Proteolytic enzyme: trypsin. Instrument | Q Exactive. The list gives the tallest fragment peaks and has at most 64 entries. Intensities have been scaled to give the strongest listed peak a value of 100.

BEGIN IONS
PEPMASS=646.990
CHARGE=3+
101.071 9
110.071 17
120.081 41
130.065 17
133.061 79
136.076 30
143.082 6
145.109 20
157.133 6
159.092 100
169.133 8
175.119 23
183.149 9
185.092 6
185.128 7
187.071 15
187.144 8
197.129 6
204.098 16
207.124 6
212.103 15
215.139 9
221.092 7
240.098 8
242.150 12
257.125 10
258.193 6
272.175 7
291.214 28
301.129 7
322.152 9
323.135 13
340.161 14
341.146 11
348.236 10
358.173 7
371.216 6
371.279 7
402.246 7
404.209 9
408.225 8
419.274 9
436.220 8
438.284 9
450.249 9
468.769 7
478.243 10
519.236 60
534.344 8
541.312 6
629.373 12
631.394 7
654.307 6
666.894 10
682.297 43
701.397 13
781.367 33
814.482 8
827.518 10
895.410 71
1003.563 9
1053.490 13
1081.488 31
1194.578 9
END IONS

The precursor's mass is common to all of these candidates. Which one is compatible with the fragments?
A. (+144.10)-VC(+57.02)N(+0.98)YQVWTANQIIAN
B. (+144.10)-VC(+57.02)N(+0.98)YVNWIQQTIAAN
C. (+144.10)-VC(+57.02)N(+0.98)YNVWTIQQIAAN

B, (+144.10)-VC(+57.02)N(+0.98)YVNWIQQTIAAN. Counting the matched b and y ions gives 5 for A, 9 for B and 7 for C.

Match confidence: 99%
Assigned peaks: 101.071 immonium Q, 133.061 y1, 136.076 immonium Y, 143.082 AA internal, 145.109 tag ion, 157.133 IA-28 internal, 159.092 immonium W, 185.128 IA internal, 187.071 y2-17, 187.144 TI-28 internal, 197.129 TI-18 internal, 204.098 y2, 215.139 TI internal, 242.150 IQ internal, 257.125 y3-18, 301.129 NW internal, 340.161 QQT-18 internal, 358.173 QQT internal, 404.209 b2, 519.236 b3, 654.307 a4, 682.297 b4, 781.367 b5, 895.410 b6, 1053.490 a7, 1081.488 b7, 1194.578 b8